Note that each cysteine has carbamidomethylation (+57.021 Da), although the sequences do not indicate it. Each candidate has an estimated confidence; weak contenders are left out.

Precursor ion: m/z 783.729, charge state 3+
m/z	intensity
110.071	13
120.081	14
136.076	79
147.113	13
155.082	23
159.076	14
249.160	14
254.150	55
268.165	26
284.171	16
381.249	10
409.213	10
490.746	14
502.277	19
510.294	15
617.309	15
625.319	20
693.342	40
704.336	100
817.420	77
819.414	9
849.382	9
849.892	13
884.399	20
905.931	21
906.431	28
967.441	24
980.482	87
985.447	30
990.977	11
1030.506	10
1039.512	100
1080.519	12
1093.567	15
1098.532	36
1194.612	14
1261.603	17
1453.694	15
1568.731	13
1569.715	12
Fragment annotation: y1 +K = 147.113; y2 +H = 284.171; y4 +AF = 502.277; y5 +D = 617.309; y6 +S = 704.336; y7 +I = 817.420; y7(2+) = 409.213; y8 +Y = 980.482; y8(2+) = 490.746; y9 +L = 1093.567; y10 +T = 1194.612; y13 +GSD = 1453.694; y14 +D = 1568.731; y15(2+) +E = 849.382; y16(2+) +L = 905.931; y18(2+) +GI = 990.977; y19(2+) +P = 1039.512; y19(3+) = 693.342; b2 +AS = 159.076; y19-H2O(2+) = 1030.506; b3-H2O = 254.150; int. PG = 155.082; int. LPG = 268.165; int. LPGI = 381.249; int. PGILE = 510.294; int. PGILED = 625.319; immonium H = 110.071; immonium F = 120.081; immonium Y = 136.076; y16(2+) 13C = 906.431
Hits: {"ASLPGILEDGSDTLYISDAFHK": "99%"}
Modifications: none; Intensity explained: 83%; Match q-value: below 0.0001

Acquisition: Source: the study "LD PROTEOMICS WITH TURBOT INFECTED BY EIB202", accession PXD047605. The sample was sourced from Scophthalmus maximus. Recorded for this sample: material: liver lipid droplets; time: 48 hours post-injection; treatment: PBS injection (control). enzyme=trypsin. Note that the data were acquired on Q Exactive HF with HCD fragmentation.